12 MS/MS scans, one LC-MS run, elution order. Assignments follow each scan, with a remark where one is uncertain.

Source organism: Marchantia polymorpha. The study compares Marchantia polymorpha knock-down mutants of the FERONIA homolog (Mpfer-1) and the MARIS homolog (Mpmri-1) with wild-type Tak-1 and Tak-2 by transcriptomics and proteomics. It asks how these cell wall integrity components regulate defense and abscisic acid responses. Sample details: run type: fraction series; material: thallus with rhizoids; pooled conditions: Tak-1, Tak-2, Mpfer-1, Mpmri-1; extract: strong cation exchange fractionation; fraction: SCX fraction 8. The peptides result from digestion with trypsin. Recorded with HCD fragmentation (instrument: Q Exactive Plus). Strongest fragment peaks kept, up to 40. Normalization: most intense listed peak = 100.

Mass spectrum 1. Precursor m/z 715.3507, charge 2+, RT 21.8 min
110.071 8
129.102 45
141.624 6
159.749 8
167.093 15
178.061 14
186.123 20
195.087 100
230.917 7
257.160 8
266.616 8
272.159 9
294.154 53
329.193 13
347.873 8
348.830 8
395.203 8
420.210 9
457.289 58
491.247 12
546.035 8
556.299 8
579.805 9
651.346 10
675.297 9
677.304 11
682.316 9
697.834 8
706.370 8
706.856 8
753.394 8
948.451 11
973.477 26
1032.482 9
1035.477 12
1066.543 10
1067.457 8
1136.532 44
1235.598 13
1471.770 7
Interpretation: GHVTSGTLGEAGKSE
Confidence: 99%
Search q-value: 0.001
Peak labels:
195.087: b2
294.154: b3
1136.532: y12
186.123: int. GK
167.093: a2
1235.598: y13
1035.477: y11
491.247: y5
948.451: y10
677.304: y7
420.210: y4
272.159: int. GTL
110.071: immonium H
257.160: int. AGK
395.203: b4
753.394: b8

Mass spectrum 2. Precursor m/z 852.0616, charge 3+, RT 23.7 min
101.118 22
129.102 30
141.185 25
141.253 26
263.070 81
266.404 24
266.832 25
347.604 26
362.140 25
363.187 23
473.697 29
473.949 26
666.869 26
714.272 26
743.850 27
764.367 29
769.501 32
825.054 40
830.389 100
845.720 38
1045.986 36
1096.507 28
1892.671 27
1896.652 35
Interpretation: DM(+15.99)VTGQKPGHGAGTGHATDDQISEK with an M+1 precursor
Confidence: 60%
Peak labels:
830.389: precursor-CH4SO³⁺
263.070: b2
845.720: precursor-H2O³⁺
1045.986: y21²⁺
129.102: y1-H2O
764.367: y23³⁺
1096.507: y22²⁺
743.850: y15²⁺
362.140: b3
363.187: y3

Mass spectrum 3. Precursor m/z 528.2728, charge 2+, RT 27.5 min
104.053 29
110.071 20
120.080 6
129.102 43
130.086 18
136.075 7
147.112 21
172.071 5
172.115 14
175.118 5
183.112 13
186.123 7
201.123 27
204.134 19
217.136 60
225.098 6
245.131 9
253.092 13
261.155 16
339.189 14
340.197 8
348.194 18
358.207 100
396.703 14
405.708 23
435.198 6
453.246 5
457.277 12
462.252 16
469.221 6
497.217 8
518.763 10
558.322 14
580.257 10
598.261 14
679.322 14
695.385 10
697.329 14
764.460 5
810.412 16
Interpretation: MLDHTVPGGK with an M+1 precursor
Confidence: 99%
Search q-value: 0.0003
Peak labels:
358.207: y4
217.136: a2
129.102: y1-H2O
104.053: immonium M
201.123: int. TV
405.708: y8²⁺
147.112: y1
110.071: immonium H
204.134: y2
348.194: y7²⁺
130.086: y1-NH3
261.155: y3
462.252: y9²⁺
810.412: y8
679.322: b6-H2O
697.329: b6
396.703: y8-H2O²⁺
598.261: b5
339.189: y7-H2O²⁺
558.322: y6
253.092: int. DH
183.112: int. TV-H2O
457.277: y5
695.385: y7
518.763: precursor-H2O²⁺
580.257: b5-H2O
245.131: b2
497.217: b4
340.197: y4-H2O
186.123: y2-H2O
469.221: a4
225.098: int. DH-CO
453.246: y9-H2O²⁺

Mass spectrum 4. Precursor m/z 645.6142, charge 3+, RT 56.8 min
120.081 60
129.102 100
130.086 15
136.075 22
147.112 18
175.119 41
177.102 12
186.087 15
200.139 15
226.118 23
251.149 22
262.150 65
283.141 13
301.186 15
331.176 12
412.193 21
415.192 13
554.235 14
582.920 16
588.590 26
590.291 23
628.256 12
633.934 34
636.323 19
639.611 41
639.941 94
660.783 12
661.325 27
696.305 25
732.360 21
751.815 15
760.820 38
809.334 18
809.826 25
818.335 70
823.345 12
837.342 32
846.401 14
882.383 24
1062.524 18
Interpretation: unknown

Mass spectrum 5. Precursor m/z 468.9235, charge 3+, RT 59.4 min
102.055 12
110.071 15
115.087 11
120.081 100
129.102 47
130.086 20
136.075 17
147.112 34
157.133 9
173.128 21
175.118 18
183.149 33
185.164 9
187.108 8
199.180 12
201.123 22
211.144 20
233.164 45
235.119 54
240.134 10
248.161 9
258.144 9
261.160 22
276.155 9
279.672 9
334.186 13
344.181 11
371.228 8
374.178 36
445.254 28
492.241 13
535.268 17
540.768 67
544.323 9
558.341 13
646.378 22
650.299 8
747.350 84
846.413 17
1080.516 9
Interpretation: LPLPHVPDSEATK with an M+1 precursor
Confidence: 99%
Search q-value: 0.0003
Protein match: Bifunctional lysine-specific demethylase and histidyl-hydroxylase (AXG93_3271s1430, A0A176VMV2)
Peak labels:
747.350: y7
540.768: y10²⁺
235.119: int. PH
129.102: y1-H2O
374.178: y7²⁺
147.112: y1
183.149: a2
445.254: int. PLPH
130.086: y1-NH3
211.144: b2
535.268: y5
846.413: y8
110.071: immonium H
492.241: y9²⁺
558.341: b5
334.186: int. PHV
102.055: immonium E
544.323: int. PLPHV
248.161: y2
279.672: b5²⁺
650.299: y6

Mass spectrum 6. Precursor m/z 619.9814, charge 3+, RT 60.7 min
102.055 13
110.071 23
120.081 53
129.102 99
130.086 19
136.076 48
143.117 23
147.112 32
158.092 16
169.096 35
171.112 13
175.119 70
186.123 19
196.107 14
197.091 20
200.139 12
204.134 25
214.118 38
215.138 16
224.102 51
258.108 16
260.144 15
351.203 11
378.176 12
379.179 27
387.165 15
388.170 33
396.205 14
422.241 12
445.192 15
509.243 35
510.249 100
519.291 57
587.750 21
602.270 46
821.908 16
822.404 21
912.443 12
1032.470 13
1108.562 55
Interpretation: VNSSTMKPVYETPAFGK with an M+2 precursor
Confidence: 99%
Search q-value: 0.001
Peak labels:
129.102: y1-H2O
519.291: y5
1108.562: y10
120.081: immonium F
136.076: immonium Y
214.118: b2
169.096: int. PA
147.112: y1
204.134: y2
822.404: y15²⁺ 13C
197.091: b2-NH3
186.123: a2
130.086: y1-NH3
821.908: y15²⁺
260.144: int. MK
196.107: b2-H2O
102.055: immonium E
422.241: y4
912.443: y8
351.203: y3

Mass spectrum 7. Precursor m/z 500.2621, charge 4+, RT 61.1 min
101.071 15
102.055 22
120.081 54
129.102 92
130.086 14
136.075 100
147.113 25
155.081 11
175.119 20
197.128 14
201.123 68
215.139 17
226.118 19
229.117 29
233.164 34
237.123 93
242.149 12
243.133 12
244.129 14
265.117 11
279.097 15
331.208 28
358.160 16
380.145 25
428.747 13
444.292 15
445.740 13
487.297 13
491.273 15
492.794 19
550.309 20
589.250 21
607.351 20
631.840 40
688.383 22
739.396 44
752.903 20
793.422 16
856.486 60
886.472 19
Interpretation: TYDLEIYDKPGGELQKK with an M+1 precursor
Confidence: 99%
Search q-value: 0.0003
Peak labels:
136.075: immonium Y
237.123: a2
129.102: y1-H2O
201.123: int. DL-CO
856.486: y8
631.840: y11²⁺
229.117: int. DL
147.113: y1
380.145: b3
102.055: immonium E
688.383: y12²⁺
752.903: y13²⁺
550.309: y10²⁺
492.794: y9²⁺
215.139: int. LE-CO
358.160: int. DLE
279.097: int. YD
101.071: immonium Q
244.129: int. DK
130.086: y1-NH3
428.747: y8²⁺
242.149: int. LQ
243.133: int. LE
265.117: b2
155.081: int. PG

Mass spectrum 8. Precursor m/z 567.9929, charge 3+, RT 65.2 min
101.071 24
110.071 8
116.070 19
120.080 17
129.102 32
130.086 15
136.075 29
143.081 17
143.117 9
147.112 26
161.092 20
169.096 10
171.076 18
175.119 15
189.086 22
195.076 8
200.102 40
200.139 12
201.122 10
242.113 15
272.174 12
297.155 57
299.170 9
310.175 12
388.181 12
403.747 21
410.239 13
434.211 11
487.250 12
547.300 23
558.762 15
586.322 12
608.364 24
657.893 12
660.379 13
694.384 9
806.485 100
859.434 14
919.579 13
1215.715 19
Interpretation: STAQVPAQIPAQHILK
Confidence: 90%
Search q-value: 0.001
Protein match: 5-amino-6-(5-phosphoribosylamino)uracil reductase (AXG93_1774s1330, A0A176W314)
Peak labels:
806.485: y7
297.155: int. PAQ
200.102: int. AQ
129.102: y1-H2O
147.112: y1
608.364: y11²⁺
101.071: immonium Q
547.300: int. PAQHI
189.086: b2
403.747: y7²⁺
161.092: a2
1215.715: y11
171.076: b2-H2O
242.113: b3-H2O
130.086: y1-NH3
410.239: int. PAQI
660.379: int. PAQHIL
487.250: b5
388.181: b4
657.893: y12²⁺
434.211: int. PAQH
169.096: int. PA
299.170: int. AQV
110.071: immonium H

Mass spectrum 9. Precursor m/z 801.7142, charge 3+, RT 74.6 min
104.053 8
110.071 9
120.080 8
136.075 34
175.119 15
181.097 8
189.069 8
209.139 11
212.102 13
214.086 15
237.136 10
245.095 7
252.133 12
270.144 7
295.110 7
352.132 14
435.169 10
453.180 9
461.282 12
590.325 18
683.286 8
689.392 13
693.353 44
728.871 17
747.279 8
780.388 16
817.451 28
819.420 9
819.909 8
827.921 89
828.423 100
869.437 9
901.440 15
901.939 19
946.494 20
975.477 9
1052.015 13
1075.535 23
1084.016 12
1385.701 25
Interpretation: MGYTFM(+15.99)PTAPNVEEGAVEASKR with an M+2 precursor
Confidence: 99%
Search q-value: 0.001
Peak labels:
828.423: y16²⁺ 13C
827.921: y16²⁺
693.353: y13²⁺
136.075: immonium Y
817.451: y8
1385.701: y13
1075.535: y10
946.494: y9
901.939: y17²⁺ 13C
590.325: y5
728.871: y14²⁺
901.440: y17²⁺
175.119: y1
352.132: b3
212.102: int. PN
689.392: y6
252.133: int. PTA-H2O
461.282: y4
435.169: b4-H2O
869.437: y17-CH4SO²⁺
453.180: b4
104.053: immonium M
189.069: b2
683.286: b6-CH4SO
747.279: b6
120.080: immonium F
295.110: int. FM(+15.99)
245.095: int. M(+15.99)P
270.144: int. PTA

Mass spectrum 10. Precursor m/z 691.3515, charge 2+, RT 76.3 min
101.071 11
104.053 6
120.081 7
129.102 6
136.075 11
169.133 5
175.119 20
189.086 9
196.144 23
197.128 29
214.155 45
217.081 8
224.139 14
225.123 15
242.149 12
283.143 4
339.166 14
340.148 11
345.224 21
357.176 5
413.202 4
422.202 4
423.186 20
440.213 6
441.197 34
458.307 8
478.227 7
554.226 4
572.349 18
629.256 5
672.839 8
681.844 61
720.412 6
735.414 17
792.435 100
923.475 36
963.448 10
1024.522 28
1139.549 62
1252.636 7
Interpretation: QLDTMGYNIGIR with an M+1 precursor
Confidence: 99%
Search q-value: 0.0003
Protein match: Trafficking protein particle complex subunit (AXG93_2016s1000, A0A176VXS5)
Peak labels:
792.435: y7
1139.549: y10
681.844: precursor-H2O²⁺
214.155: a2
923.475: y8
441.197: b4-NH3
1024.522: y9
345.224: y3
175.119: y1
572.349: y5
735.414: y6
225.123: b2-NH3
339.166: b3-H2O
224.139: b2-H2O
242.149: b2
340.148: b3-NH3
136.075: immonium Y
101.071: a1
189.086: int. DT-CO
458.307: y4
217.081: int. DT
1252.636: y11
104.053: immonium M
440.213: b4-H2O
357.176: b3
629.256: b6-NH3

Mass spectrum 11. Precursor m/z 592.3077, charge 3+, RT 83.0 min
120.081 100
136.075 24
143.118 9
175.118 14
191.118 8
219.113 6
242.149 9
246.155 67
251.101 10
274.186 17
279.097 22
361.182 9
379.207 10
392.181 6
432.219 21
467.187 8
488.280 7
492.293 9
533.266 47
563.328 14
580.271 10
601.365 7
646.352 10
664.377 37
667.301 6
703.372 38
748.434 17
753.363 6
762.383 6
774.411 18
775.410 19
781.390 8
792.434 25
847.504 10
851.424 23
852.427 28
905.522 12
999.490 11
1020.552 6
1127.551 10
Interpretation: VDDHISLAFAGLTADAR with an M+3 precursor
Confidence: 99%
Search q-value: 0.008
Peak labels:
120.081: immonium F
246.155: y2
533.266: y5
703.372: y7
852.427: b8 13C
851.424: b8
432.219: y4
775.410: y8 13C
774.411: y8
175.118: y1
646.352: y6
580.271: b5
361.182: y3
242.149: int. AGL
191.118: int. AF-CO
467.187: b4
219.113: int. AF
762.383: b7-H2O
667.301: b6

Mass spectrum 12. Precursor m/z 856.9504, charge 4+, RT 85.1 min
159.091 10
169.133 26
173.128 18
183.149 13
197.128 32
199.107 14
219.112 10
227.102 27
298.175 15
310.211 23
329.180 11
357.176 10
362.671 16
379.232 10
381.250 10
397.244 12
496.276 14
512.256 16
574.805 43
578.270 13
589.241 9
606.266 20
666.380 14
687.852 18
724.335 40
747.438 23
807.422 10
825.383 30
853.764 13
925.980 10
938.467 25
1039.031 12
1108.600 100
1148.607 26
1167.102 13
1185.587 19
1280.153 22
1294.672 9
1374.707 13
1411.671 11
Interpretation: SLPVLAN(+0.98)GIPEPTPIHNAVEPEPILTPDHEAR
Confidence: 85%
Other possibilities: SLPVLANGIPEPTPIHNAVEPEPILTPDHEAR with an M+1 precursor - 5%
Protein match: NTF2 domain-containing protein (AXG93_1593s1500, A0A176WNK1)
Peak labels under the best match:
574.805: y10²⁺
724.335: y6
197.128: int. PV
825.383: y7
227.102: int. PE
1148.607: y10
169.133: int. PV-CO
938.467: y8
310.211: int. LPV
1280.153: y23²⁺
173.128: a2
687.852: y12²⁺
362.671: y6²⁺
512.256: y4
298.175: b3
199.107: int. PT
496.276: int. PVLAN(+0.98)
1167.102: y21²⁺
853.764: y23³⁺
1374.707: y12
397.244: b4
379.232: b4-H2O
381.250: int. PVLA
357.176: int. LAN(+0.98)G